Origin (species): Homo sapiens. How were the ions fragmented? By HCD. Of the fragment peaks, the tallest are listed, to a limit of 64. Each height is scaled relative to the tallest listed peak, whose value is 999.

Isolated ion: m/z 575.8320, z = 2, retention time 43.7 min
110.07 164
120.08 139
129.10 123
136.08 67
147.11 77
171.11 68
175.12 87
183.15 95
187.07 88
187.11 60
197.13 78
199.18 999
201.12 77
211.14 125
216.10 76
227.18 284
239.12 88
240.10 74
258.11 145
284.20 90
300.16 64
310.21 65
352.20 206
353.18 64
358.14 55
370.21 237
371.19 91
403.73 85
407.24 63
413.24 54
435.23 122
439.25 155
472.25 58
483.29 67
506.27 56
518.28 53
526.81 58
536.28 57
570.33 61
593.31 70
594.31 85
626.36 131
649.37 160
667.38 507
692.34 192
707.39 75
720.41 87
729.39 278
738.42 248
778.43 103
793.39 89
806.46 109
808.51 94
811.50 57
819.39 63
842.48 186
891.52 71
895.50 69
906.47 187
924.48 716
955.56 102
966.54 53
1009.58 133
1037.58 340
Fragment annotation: {"370.21": "y3", "483.29": "y4", "570.33": "y5", "667.38": "y6", "738.42": "y7", "924.48": "y9", "1037.58": "y10", "227.18": "b2", "284.20": "b3", "413.24": "b4", "352.20": "y3-H2O", "649.37": "y6-H2O", "720.41": "y7-H2O", "906.47": "y9-H2O", "199.18": "a2", "171.11": "int LG", "187.07": "int GE", "201.12": "int SL", "239.12": "int HT", "240.10": "int GEA-H2O", "258.11": "int GEA", "300.16": "int LGE", "371.19": "int LGEA", "435.23": "int PSLH", "536.28": "int PSLHT", "110.07": "imm. H"}
Assignment: LLGEAPSLHTL (confidence 99%)
Molecular formula: C52H87N13O16
Monoisotopic mass: 1149.6394 Da
Precursor mass error: +8.7 ppm
Intensity explained: 59%
Precursor neutral mass: 1149.649 Da